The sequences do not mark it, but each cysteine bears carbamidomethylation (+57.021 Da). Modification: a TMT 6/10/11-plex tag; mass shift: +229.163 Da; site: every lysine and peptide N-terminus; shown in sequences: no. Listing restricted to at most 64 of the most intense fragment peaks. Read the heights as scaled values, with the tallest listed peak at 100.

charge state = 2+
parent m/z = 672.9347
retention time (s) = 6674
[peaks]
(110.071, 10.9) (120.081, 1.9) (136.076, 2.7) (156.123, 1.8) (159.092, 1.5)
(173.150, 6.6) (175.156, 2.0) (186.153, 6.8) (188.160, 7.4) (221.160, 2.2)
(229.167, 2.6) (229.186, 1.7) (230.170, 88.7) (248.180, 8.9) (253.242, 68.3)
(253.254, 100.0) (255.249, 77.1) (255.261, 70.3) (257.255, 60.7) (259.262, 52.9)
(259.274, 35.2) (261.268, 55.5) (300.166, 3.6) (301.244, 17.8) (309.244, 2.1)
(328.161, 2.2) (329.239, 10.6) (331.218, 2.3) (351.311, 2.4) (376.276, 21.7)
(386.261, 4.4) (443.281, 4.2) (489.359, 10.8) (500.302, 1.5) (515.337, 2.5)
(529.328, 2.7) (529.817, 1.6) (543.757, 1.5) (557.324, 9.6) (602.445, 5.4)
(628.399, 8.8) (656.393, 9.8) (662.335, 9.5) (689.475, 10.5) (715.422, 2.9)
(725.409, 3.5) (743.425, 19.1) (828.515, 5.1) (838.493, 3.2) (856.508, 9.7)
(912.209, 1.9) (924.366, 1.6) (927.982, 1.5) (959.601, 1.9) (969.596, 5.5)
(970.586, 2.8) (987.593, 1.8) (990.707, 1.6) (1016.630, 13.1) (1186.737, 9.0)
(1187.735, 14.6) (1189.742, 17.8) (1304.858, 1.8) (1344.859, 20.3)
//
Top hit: VGGGGVSLLK (99%)
Mods: only the fixed ones | Formula: C55[13C]8H111N13[15N]2O16 | Precursor mass error: +0.5 ppm | Intensity explained: 30% | Bonds covered: 9 of 9 | Source protein: Aladin (MGAL_10B045317, A0A8B6GVE8) | Location: 286-295 | Measured neutral mass: 1343.855 Da | Order not shown by the fragments: none
Marked peaks:
tag ion	230.170
y1	376.276
precursor	1344.859
b7	743.425
a1	301.244
y9	1016.630
y2	489.359
b1	329.239
y4	689.475
b6	656.393
b8	856.508
b5	557.324
a6	628.399
b9	969.596
y3	602.445
a8	828.515
b2	386.261
b3	443.281
b7-H2O	725.409
b8-H2O	838.493
a5	529.328
y8	959.601
b4	500.302

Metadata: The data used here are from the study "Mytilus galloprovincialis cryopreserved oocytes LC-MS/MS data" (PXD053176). The sample under study is from Mytilus galloprovincialis. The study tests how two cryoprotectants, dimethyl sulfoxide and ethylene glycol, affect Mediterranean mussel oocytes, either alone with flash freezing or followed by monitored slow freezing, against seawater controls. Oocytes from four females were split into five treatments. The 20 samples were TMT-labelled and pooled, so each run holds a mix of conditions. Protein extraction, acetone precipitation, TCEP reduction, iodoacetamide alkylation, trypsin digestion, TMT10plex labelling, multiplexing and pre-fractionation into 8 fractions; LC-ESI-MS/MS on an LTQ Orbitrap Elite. Experimental condition: material: oocytes; multiplexed conditions: seawater control, DMSO 1.5 M, ethylene glycol 1.5 M, each cryoprotectant with flash freezing or monitored slow freezing; fraction: 7. Digestion enzyme: trypsin. For these measurements the instrument was LTQ Orbitrap Elite.